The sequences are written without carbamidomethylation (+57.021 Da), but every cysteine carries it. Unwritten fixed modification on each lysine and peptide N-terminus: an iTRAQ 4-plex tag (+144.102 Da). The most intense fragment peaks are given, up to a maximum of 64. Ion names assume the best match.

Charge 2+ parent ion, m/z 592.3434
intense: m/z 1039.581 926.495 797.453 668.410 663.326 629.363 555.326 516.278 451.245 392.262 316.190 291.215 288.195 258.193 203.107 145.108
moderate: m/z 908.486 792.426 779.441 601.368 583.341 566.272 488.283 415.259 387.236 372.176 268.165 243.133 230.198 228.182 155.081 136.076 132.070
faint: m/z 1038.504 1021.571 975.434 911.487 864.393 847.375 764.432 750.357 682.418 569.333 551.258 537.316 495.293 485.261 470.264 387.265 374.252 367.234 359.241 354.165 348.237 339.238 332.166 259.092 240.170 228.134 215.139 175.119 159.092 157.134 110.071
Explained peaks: y1 291.215, y2 392.262, y3 555.326, y4 668.410, y5 797.453, y6 926.495, b1 258.193, b2 387.236, b3 516.278, b4 629.363, b5 792.426, y2-H2O 374.252, y3-H2O 537.316, y5-H2O 779.441, y6-H2O 908.486, a1 230.198, a2 359.241, a3 488.283, a4 601.368, a5 764.432, precursor-H2O++ 583.341, int. EL-CO 215.139, int. EL 243.133, int. EE 259.092, int. EEL-H2O 354.165, int. EEL 372.176, Y immonium 136.076, intact tag 145.108
Top candidate: LEELYTK
Chance of being right: 0.99
Close rivals: none
Elemental formula: C49[13C]6H90N10[15N]2O16
Theoretical neutral mass: 1182.6740 Da
Precursor mass error: -1.5 ppm
Bond coverage: 6 of 6
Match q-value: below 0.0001
Measured neutral mass: 1182.672 Da
Residues the ladder does not order: none

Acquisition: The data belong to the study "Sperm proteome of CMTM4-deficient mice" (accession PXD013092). Sample source (organism): Mus musculus. Experimental condition: material: sperm; itraq mix: Cmtm4 knockout and wild type. The sample was digested using trypsin. The spectra were recorded on Q Exactive.